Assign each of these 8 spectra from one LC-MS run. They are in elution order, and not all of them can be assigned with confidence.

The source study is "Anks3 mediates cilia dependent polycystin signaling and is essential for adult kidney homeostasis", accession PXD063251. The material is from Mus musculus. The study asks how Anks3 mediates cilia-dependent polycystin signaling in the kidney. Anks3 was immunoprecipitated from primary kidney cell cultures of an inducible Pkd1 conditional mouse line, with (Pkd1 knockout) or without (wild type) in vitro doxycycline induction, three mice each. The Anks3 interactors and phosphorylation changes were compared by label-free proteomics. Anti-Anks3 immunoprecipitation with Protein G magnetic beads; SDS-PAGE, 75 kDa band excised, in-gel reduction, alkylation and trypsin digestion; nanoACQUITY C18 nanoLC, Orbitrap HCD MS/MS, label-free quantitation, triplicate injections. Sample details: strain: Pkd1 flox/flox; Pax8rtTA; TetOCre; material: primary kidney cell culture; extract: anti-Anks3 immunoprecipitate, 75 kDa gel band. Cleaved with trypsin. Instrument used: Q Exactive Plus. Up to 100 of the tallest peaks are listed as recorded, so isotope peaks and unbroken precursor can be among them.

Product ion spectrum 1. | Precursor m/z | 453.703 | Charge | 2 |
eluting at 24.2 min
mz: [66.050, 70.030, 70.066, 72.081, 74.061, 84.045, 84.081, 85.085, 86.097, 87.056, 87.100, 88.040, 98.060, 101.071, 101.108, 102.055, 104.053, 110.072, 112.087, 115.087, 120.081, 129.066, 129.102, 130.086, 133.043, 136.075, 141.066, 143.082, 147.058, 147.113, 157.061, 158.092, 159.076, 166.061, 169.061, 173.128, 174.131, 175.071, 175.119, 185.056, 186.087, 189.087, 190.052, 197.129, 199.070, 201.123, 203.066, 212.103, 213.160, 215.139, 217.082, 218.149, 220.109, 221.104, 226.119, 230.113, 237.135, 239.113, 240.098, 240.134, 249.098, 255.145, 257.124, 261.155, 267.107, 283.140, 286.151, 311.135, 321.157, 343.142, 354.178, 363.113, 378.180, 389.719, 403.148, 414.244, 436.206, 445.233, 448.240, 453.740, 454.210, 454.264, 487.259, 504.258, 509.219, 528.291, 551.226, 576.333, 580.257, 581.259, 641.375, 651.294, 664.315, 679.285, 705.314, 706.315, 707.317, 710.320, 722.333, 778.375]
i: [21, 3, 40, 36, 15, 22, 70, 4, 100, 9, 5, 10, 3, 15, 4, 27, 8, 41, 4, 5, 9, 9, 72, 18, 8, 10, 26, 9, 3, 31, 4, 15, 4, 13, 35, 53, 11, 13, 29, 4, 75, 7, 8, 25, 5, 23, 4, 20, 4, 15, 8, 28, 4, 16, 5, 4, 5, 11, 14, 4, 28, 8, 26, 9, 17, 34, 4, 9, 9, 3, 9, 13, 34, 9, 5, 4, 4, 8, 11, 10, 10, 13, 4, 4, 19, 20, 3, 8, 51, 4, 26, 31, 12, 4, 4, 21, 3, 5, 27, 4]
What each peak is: no assignments
First choice: none found
Measured neutral mass: 905.391 Da

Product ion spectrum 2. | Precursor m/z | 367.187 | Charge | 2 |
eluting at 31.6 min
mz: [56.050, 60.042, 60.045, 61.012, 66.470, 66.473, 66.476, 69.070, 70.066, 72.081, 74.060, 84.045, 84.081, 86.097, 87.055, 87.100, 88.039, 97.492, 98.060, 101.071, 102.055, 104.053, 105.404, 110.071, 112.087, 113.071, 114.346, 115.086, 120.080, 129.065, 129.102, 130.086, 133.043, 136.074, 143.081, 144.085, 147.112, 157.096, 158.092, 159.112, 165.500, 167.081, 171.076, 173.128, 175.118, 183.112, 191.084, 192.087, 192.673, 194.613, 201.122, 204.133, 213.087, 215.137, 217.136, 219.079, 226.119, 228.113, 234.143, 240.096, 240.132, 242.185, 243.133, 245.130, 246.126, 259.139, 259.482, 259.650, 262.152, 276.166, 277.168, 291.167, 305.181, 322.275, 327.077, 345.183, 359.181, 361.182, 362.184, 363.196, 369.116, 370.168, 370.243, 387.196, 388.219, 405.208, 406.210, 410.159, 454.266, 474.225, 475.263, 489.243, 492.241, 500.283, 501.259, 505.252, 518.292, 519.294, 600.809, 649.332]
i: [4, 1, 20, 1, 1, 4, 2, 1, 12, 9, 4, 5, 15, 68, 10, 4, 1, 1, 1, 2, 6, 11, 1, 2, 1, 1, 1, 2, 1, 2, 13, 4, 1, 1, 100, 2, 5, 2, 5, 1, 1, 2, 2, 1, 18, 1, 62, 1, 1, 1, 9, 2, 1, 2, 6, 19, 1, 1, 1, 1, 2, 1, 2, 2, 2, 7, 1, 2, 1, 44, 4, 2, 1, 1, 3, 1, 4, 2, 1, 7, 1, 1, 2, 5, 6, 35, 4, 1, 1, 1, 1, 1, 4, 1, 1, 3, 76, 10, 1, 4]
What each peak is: no assignments
First choice: unknown
Measured neutral mass: 732.359 Da

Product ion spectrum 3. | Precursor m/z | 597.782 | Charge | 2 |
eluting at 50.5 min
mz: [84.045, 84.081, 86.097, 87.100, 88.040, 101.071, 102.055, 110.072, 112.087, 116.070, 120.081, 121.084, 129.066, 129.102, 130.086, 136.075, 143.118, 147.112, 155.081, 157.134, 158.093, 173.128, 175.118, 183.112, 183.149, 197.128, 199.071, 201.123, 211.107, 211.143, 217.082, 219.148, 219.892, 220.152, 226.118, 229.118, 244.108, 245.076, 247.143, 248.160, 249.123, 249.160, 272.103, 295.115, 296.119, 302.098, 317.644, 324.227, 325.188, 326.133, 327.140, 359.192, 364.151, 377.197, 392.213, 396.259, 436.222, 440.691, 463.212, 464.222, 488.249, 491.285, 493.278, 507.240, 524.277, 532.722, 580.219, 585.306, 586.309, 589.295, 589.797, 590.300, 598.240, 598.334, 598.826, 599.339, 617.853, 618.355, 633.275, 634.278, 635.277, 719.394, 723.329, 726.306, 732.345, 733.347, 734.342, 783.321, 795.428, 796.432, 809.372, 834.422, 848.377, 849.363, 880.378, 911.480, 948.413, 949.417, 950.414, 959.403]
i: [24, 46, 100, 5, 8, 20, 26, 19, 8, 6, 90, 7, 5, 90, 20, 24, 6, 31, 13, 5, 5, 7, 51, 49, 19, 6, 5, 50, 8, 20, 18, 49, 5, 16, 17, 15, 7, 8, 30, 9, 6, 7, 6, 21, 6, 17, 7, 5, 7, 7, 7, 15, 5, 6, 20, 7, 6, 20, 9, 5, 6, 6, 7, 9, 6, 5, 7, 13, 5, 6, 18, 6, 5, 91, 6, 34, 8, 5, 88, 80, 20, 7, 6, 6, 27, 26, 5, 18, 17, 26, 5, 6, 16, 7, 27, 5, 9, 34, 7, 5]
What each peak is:
  88.040 immonium D
  112.087 immonium R-NH3
  120.081 immonium F
  121.084 immonium F+i
  158.093 y_1-NH3
  175.118 y_1
  219.148 a_2
  220.152 a_2+i
  247.143 b_2
  364.151 int(FTD)
  463.212 b_4
  633.275 y_5
  732.345 y_6
  948.413 y_8
First choice: VFTDVPSNC(+57.02)R - toss-up
Measured neutral mass: 1193.549 Da

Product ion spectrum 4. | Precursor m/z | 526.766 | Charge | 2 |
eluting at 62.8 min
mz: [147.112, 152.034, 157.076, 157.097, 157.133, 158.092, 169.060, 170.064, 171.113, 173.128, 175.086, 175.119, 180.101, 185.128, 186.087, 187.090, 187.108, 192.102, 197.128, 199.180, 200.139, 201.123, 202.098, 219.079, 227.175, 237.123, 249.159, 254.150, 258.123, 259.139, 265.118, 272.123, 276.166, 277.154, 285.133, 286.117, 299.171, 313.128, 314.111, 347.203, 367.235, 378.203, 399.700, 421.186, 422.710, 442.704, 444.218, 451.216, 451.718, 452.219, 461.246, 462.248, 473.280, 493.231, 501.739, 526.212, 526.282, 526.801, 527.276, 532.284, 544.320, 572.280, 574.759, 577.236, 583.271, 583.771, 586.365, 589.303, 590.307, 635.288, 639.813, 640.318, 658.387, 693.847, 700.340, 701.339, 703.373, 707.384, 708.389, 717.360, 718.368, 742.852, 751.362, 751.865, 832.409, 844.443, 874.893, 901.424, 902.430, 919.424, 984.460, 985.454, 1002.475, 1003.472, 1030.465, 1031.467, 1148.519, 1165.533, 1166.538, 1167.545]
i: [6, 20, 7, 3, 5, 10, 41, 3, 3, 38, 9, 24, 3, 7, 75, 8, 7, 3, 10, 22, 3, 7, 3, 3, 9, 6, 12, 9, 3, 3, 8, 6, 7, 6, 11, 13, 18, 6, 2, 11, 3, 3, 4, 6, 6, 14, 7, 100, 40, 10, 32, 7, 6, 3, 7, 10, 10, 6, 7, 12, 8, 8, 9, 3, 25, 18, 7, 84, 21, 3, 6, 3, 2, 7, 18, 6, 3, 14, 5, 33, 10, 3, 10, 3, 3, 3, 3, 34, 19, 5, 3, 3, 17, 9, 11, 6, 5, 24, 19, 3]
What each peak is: no assignments
First choice: not identified
Measured neutral mass: 1051.517 Da

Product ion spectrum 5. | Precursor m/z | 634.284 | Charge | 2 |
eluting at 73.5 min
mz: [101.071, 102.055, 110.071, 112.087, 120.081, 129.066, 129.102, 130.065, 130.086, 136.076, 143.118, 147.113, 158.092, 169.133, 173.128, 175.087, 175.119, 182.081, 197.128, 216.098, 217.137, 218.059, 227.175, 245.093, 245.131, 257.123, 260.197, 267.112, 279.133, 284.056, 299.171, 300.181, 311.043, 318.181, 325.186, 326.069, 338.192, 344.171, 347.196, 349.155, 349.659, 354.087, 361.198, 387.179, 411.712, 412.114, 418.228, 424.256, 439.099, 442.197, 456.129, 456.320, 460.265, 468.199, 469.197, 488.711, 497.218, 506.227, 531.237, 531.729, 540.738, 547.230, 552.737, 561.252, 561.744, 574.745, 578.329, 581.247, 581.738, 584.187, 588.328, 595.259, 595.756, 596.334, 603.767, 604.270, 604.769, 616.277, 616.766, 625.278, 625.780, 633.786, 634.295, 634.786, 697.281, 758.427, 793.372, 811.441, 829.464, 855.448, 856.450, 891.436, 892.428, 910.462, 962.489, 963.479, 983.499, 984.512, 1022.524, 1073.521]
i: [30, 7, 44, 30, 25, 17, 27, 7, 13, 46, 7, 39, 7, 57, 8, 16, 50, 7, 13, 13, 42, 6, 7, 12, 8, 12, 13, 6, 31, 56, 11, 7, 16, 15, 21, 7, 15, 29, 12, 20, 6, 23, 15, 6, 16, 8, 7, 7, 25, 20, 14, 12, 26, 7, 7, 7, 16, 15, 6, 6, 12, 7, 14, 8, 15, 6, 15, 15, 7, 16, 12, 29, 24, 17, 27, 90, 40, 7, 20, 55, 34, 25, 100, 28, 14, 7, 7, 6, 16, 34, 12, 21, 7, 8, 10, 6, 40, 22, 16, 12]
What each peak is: no assignments
First choice: no confident match
Measured neutral mass: 1266.553 Da

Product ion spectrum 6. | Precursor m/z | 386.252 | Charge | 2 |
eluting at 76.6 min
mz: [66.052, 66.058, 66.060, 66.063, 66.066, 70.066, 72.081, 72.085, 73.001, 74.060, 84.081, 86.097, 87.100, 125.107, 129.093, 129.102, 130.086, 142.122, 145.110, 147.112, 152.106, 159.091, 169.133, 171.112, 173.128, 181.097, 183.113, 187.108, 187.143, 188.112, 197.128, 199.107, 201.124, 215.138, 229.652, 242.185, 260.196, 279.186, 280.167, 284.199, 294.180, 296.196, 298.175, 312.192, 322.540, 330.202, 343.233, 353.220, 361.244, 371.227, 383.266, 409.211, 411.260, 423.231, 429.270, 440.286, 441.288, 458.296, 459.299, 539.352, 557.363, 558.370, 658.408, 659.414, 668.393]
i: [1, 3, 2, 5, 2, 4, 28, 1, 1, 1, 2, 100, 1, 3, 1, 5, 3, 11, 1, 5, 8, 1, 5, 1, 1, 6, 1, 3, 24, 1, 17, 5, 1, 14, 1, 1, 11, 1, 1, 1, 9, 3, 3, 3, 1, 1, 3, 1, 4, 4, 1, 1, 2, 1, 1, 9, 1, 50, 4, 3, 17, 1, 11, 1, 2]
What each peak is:
  70.066 immonium P
  72.081 immonium V
  74.060 immonium T
  84.081 immonium K-NH3
  86.097 immonium L/I
  87.100 immonium L/I+i
  129.102 y_1-H2O
  130.086 y_1-NH3
  147.112 y_1
  171.112 int(PT-CO)
  173.128 int(TV-CO)
  181.097 int(PT-H2O)
  183.113 int(TV-H2O)
  187.143 a_2
  197.128 b_2-H2O
  199.107 int(PT)
  201.124 int(TV)
  215.138 b_2
  229.652 y_4^2
  242.185 y_2-H2O
  260.196 y_2
  279.186 y_5^2
  280.167 int(TVP-H2O)
  294.180 int(PTL-H2O)
  296.196 b_3-H2O
  298.175 int(TVP)
  312.192 int(PTL)
  343.233 y_3-H2O
  361.244 y_3
  383.266 a_4
  411.260 b_4
  440.286 y_4-H2O
  441.288 y_4-H2O+i
  458.296 y_4
  459.299 y_4+i
  539.352 y_5-H2O
  557.363 y_5
  558.370 y_5+i
  658.408 y_6
  659.414 y_6+i
First choice: LTVPTLK - very likely
Chemical formula: C36H66N8O10 | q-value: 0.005 | Protein: X-ray repair cross-complementing protein 6 (Xrcc6, P23475) | Measured neutral mass: 770.489 Da

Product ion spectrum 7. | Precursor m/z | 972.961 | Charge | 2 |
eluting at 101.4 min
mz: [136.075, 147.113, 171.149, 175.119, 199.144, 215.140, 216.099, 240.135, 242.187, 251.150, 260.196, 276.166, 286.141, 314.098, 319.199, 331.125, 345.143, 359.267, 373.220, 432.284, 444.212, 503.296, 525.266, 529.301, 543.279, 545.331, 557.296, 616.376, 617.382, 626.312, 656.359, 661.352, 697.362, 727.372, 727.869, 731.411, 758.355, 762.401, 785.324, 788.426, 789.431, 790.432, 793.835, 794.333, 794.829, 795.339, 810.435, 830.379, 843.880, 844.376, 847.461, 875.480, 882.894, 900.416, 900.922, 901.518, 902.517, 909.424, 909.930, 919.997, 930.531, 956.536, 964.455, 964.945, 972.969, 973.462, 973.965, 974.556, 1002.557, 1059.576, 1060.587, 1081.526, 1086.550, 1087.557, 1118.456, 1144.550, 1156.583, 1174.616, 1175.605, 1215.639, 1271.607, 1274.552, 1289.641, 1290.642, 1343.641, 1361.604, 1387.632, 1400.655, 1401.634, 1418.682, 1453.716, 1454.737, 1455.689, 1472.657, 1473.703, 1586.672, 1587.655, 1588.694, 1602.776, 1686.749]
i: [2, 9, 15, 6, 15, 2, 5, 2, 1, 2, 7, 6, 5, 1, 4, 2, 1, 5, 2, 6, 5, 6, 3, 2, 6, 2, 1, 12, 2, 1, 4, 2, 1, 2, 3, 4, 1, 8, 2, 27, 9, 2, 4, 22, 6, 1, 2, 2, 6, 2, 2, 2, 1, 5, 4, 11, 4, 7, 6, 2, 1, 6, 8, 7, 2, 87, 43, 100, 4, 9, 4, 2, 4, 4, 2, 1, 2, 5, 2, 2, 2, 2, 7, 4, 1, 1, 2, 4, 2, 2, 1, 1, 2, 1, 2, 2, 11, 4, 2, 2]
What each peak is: no assignments
First choice: no reliable match
Measured neutral mass: 1943.907 Da

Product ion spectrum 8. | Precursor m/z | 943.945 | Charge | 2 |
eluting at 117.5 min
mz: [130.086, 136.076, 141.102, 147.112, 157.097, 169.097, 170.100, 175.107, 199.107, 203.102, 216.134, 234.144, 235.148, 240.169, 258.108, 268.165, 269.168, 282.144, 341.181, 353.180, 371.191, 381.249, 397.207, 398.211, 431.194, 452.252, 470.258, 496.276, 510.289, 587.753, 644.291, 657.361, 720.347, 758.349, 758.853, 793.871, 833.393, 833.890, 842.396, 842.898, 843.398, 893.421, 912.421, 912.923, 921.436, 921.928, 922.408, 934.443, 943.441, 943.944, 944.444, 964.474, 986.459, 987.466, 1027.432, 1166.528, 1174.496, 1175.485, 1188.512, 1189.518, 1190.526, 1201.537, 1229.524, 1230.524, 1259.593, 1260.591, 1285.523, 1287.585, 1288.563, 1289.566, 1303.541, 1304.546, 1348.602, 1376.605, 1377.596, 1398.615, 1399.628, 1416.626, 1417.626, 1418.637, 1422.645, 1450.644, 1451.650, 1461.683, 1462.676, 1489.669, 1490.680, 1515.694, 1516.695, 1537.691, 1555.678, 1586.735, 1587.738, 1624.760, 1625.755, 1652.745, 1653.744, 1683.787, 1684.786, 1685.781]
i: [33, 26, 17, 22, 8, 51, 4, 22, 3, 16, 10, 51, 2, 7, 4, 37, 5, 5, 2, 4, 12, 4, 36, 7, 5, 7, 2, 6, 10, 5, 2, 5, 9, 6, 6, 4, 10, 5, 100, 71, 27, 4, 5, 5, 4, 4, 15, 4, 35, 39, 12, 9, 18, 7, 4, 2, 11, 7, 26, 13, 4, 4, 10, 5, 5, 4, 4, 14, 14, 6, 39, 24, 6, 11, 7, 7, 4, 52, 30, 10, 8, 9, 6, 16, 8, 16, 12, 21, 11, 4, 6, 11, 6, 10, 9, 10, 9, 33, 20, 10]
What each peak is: no assignments
First choice: none found
Measured neutral mass: 1885.875 Da